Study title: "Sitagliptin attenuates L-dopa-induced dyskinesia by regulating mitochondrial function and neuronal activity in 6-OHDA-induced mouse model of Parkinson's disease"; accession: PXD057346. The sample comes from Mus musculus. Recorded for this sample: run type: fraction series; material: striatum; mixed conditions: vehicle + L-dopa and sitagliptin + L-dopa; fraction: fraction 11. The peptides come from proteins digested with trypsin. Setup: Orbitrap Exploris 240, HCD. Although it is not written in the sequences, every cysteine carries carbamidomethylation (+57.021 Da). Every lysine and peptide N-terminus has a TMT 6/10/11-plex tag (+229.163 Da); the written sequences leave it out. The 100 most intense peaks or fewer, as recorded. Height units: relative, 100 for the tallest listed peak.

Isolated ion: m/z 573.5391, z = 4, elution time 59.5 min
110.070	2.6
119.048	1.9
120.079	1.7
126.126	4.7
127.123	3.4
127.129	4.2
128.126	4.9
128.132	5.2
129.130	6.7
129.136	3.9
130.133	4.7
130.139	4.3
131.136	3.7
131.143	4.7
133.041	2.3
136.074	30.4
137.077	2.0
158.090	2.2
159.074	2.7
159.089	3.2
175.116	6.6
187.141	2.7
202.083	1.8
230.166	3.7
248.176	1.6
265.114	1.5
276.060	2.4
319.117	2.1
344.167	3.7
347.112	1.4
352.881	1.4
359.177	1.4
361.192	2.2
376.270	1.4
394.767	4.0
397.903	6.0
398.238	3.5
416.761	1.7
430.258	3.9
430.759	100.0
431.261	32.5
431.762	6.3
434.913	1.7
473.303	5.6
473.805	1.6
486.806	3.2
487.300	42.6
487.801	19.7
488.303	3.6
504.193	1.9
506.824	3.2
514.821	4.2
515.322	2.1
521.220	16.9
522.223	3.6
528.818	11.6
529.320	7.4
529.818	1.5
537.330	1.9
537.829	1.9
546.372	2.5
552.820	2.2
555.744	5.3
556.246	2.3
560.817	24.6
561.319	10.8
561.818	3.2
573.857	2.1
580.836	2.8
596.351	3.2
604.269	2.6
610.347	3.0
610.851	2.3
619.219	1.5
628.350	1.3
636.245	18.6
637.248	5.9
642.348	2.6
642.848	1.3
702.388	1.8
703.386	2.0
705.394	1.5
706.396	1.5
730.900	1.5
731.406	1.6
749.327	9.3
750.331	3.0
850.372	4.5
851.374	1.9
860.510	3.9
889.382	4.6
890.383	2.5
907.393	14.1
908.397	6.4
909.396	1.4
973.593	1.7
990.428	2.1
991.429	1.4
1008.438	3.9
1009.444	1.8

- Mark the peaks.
  175.12,y1
361.19,y2
521.22,y3
636.25,y4
749.33,y5
850.37,y6
907.39,y7
1008.44,y8
860.51,b4
430.76,b4^2
973.59,b5
487.30,b5^2
560.82,b6^2
642.35,b7^2
158.09,y1-NH3
344.17,y2-NH3
504.19,y3-NH3
619.22,y4-NH3
889.38,y7-H2O
990.43,y8-H2O
159.07,int. GT
265.11,int. YT
276.06,int. DC
319.12,int. CW-CO
347.11,int. CW
133.04,imm(C(cam))
136.07,imm(Y)
159.09,imm(W)
230.17,whole tag
126.13,reporter ion
127.12,reporter ion
127.13,reporter ion
128.13,reporter ion
128.13,reporter ion
129.13,reporter ion
129.14,reporter ion
130.13,reporter ion
130.14,reporter ion
131.14,reporter ion
131.14,reporter ion
137.08,imm(Y) iso1
431.26,b4^2 iso1
431.76,b4^2 iso2
487.80,b5^2 iso1
488.30,b5^2 iso2
522.22,y3 iso1
561.32,b6^2 iso1
561.82,b6^2 iso2
637.25,y4 iso1
642.85,b7^2 iso1
750.33,y5 iso1
851.37,y6 iso1
890.38,y7-H2O iso1
908.40,y7 iso1
909.40,y7 iso2
991.43,y8-H2O iso1
1009.44,y8 iso1

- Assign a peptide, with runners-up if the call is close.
  KGTDIM(+15.99)YTGTLDCWR (very strong)

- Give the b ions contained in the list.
  b4, b5, b6 and b7.

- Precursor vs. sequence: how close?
  The calculated m/z equals 573.5446; accordingly, the error equals -9.5 ppm.

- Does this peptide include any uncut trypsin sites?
  It contains 1, located after K1.

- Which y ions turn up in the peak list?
  y1, y2, y3, y4, y5, y6, y7 and y8.